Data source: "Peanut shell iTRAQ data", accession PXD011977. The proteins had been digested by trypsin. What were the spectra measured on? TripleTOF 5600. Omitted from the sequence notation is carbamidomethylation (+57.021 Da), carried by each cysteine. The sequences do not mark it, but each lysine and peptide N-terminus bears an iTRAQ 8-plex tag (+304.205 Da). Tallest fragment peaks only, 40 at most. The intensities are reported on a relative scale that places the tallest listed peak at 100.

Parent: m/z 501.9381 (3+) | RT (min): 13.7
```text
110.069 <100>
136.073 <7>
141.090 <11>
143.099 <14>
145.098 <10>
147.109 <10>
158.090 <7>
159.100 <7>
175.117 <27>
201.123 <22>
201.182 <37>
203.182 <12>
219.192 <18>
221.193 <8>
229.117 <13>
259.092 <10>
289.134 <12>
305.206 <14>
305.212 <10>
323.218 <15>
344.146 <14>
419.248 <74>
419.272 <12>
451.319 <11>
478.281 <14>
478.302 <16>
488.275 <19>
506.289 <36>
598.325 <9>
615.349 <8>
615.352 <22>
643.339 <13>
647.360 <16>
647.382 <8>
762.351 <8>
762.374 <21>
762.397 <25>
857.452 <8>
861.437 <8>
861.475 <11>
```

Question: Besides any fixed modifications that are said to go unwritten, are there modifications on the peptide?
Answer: No reportable modification.

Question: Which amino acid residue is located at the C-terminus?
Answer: Residue: arginine (R).

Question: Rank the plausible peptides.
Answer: NSHVDIDLMR
Estimated probability: 0.99

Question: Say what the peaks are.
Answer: 110.069 imm. H | 419.248 b1 | 506.289 b2 | 175.117 y1 | 615.352 a3 | 201.123 internal DI-CO | 762.374 y6 | 488.275 b2-H2O | 647.360 y5 | 478.281 a2 | 229.117 internal DI | 643.339 b3 | 289.134 y2-NH3 | 305.212 intact tag | 861.437 y7 | 857.452 b5 | 158.090 y1-NH3

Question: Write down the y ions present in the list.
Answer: y1, y5, y6 and y7.

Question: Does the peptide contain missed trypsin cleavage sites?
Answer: No, none.